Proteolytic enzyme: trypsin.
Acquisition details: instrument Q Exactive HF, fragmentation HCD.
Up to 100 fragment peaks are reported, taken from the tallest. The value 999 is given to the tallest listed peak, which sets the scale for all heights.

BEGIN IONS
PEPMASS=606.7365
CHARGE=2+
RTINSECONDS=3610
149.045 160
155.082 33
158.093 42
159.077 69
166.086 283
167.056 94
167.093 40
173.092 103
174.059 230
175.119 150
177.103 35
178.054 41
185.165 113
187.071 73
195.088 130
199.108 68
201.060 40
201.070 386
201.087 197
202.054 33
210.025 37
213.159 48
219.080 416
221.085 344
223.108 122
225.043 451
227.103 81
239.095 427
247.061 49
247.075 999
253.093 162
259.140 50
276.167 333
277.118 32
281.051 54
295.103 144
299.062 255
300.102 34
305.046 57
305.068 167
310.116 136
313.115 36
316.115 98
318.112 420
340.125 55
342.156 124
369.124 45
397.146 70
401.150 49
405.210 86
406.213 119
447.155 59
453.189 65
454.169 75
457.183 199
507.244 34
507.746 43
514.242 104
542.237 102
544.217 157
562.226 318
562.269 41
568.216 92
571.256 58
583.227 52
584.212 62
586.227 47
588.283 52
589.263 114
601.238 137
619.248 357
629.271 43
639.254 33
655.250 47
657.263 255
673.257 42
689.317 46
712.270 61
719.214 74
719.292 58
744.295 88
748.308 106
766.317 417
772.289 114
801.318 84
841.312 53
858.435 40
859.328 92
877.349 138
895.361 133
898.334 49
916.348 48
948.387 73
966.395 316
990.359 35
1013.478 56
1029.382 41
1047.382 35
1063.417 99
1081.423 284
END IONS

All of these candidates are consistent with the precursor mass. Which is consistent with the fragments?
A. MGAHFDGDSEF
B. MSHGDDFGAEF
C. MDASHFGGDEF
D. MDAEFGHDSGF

Pick D, MDAEFGHDSGF. For the b and y ions, the match counts are 3 for A, 4 for B, 7 for C and 13 for D.

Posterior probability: 0.99
Peak assignments:
166.086  y1+
219.080  a2+
223.108  y2+
247.075  b2+
300.102  b3-H2O+
310.116  internal GHD
316.115  internal DAE
318.112  b3+
340.125  internal HDS
342.156  internal FGH
397.146  internal GHDS
447.155  b4+
457.183  internal FGHD
544.217  y5-H2O+
562.226  y5+
601.238  y6-H2O+
619.248  y6+
748.308  y7-H2O+
766.317  y7+
877.349  y8-H2O+
895.361  y8+
948.387  y9-H2O+
966.395  y9+
990.359  b9+
1029.382  b10-H2O+
1047.382  b10+
1063.417  y10-H2O+
1081.423  y10+